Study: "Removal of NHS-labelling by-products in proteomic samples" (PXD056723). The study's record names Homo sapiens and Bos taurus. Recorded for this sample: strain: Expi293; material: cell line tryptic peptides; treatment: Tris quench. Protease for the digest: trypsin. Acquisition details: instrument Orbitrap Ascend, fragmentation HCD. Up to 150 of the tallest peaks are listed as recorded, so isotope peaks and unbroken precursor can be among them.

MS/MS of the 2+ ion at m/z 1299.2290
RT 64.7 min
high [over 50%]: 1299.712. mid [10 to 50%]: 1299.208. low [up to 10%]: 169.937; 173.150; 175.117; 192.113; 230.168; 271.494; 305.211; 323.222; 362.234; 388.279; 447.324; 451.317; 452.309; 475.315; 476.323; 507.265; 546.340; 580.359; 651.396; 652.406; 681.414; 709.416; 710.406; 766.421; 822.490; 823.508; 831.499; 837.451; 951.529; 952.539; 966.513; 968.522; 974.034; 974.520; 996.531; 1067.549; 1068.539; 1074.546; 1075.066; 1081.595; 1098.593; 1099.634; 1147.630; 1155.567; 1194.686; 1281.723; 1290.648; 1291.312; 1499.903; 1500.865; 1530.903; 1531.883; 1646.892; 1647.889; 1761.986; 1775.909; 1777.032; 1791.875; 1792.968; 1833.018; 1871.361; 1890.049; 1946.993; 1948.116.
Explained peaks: y(3) 651.396 | y(1) 451.317 | b(4) 709.416 | b(5) 822.490 | b(2) 475.315 | b(6) 951.529 | b(1) 362.234 | intact tag 305.211 | y(7) 1067.549 | y(9) 1646.892 | y(3) iso1 652.406 | y(4) 766.421 | y(6) 966.513 | b(7) 1098.593 | b(8) 1530.903 | y(9) iso1 1647.889 | b(12)++ 974.034 | y(2) 580.359 | y(5) 837.451 | b(6) iso1 952.539 | a(2) 447.324 | b(2) iso1 476.323
Suggested sequence: [TMTpro]-GIAYIEFK[TMTpro]TEADAEK[TMTpro] [confident]
PTMs: a TMTpro tag on the N-terminus, a TMTpro tag on K8 and a TMTpro tag on K15
Calculated monoisotopic mass: 2596.4570 Da
Matched intensity: 15%
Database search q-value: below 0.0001
Order not shown by the fragments: A3-Y4